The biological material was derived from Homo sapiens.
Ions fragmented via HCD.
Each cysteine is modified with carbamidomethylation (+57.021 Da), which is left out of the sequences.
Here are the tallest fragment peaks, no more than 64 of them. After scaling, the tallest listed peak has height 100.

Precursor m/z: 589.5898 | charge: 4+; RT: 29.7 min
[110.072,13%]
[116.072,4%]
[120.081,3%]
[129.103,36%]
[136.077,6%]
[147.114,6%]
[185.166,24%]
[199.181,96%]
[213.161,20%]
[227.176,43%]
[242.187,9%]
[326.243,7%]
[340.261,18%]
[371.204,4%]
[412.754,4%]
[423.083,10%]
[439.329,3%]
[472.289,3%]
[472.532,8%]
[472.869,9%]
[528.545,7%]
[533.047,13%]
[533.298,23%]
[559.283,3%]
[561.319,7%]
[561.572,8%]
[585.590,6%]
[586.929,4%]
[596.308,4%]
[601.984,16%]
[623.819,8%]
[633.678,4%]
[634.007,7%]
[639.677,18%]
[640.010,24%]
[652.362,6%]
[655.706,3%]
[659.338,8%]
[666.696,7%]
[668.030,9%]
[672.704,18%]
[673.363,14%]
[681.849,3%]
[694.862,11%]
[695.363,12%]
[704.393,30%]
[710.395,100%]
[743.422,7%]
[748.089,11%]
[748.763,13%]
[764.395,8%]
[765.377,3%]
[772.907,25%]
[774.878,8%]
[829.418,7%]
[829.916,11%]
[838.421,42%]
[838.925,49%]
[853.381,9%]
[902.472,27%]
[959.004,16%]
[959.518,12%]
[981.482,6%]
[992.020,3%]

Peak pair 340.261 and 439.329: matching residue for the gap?
Delta = 99.068; match: valine (V) (residue mass 99.068).

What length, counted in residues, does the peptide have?
Its length is 21 residues.

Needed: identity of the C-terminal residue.
Lysine [K].

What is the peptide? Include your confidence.
LILVIKMGVAAHKKSHEESHK
Certainty: 0.99

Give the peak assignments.
immonium H	110.072
y1-H2O	129.103
y1	147.114
int LV-CO	185.166
a2	199.181
int LV	213.161
b2	227.176
int IK	242.187
int ILV	326.243
b3	340.261
y3	371.204
b4	439.329
y19++++	533.047
y19++++ iso1	533.298
y15+++	559.283
y20++++	561.319
y20++++ iso1	561.572
y16+++	601.984
y10++	623.819
y17+++	639.677
y17+++ iso1	640.010
y11++	659.338
y18+++	672.704
y12++	694.862
y12++ iso1	695.363
y19+++	710.395
y20+++	748.089
y14-NH3++	764.395
y14++	772.907
y15-H2O++	829.418
y15-NH3++	829.916
y15++	838.421
y15++ iso1	838.925
y7	853.381
y16++	902.472
y17++	959.004
y8	981.482